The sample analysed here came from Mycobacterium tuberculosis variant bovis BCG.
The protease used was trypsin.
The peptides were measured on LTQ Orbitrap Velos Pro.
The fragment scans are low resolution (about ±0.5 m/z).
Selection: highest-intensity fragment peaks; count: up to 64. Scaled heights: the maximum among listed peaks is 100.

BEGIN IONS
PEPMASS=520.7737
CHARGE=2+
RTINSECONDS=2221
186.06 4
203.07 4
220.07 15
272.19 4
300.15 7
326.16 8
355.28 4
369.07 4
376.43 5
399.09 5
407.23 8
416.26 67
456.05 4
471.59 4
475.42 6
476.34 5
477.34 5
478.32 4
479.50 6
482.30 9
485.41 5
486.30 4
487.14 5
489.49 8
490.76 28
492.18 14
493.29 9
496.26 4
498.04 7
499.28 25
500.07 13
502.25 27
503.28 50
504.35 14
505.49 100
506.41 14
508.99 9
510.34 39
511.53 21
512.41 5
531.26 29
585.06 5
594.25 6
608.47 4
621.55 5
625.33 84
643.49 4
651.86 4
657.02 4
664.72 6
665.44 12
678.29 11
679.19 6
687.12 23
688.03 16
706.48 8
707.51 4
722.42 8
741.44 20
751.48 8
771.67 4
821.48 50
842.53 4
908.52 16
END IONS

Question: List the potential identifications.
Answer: WLPIDPVSN
Posterior probability: 99%

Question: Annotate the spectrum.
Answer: 203.07: y2-17, 220.07: y2, 272.19: a2, 300.15: b2, 416.26: y4, 482.30: a4, 510.34: b4, 531.26: y5, 625.33: b5, 722.42: b6, 741.44: y7, 821.48: b7, 908.52: b8

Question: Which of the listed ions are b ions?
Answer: b2, b4, b5, b6, b7 and b8.

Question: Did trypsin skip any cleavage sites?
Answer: The peptide contains none.

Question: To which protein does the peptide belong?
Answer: Cholesterol oxidase (choD, P9WMV9), residues 568 to 576.

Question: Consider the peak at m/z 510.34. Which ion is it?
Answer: m/z 510.34 is identified as b4, representing the first 4 residues (WLPI), charge 1+.